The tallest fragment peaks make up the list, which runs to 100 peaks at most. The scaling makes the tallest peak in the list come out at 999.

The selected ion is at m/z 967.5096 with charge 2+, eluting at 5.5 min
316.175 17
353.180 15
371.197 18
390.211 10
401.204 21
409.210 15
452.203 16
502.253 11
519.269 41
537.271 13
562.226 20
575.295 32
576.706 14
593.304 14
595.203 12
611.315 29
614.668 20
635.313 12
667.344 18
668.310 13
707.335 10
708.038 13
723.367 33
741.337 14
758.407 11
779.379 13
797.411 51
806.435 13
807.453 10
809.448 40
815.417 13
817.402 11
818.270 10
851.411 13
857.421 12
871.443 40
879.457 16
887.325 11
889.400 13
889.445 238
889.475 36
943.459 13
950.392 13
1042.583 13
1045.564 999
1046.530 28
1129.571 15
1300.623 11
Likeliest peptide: DFSRGLNVRVIDQDTAK
Probability: 45%
Not ruled out: none
Assignments:
- 871.443: b8-H2O+
- 889.445: b8+
- 889.475: y8+
- 1045.564: b9+

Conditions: enzyme=trypsin.